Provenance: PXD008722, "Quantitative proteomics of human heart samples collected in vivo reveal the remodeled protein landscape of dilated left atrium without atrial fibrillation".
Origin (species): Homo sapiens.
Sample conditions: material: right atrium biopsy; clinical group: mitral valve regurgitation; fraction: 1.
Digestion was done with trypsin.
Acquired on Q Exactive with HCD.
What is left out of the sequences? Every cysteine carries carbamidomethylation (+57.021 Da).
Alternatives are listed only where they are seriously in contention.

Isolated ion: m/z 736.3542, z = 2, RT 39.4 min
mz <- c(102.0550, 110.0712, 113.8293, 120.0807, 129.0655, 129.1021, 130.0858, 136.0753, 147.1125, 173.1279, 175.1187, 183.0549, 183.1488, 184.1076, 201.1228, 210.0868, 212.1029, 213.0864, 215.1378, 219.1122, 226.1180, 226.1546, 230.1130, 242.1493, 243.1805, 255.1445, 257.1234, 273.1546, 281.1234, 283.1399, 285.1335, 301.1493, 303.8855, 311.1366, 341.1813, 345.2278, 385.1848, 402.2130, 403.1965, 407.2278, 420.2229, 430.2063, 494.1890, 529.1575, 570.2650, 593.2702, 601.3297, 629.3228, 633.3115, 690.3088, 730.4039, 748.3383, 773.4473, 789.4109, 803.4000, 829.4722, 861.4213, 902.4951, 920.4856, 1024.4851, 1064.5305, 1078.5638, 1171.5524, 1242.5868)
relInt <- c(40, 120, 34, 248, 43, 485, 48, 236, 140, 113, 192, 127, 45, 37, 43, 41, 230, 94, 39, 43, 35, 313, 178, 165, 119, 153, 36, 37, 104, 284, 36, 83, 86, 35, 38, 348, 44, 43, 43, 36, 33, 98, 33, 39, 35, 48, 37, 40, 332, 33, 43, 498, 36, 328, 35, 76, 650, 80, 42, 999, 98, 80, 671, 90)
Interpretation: AGTAFYIDQCAVR
Chance of being right: 99%
Modifications: only the fixed ones | Formula: C64H98N18O20S | Mass error: +0.9 ppm | Explained intensity: 55% | Bond coverage: 8 of 12 | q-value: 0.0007 | Protein: von Willebrand factor A domain-containing protein 8 (VWA8, A3KMH1) | Stretches of unproven order: A1-G2, Q9-V12
What each peak is: 175.1187 is y1 +R | 633.3115 is y5 | 748.3383 is y6 +D | 861.4213 is y7 +I | 1024.4851 is y8 +Y | 1171.5524 is y9 +F | 1242.5868 is y10 +A | 129.0655 is b2 +AG | 230.1130 is b3 +T | 301.1493 is b4 +A | 212.1029 is b3-H2O | 283.1399 is b4-H2O | 430.2063 is b5-H2O | 593.2702 is b6-H2O | 273.1546 is a4 | 219.1122 is internal AF | 311.1366 is internal FY | 120.0807 is immonium F | 136.0753 is immonium Y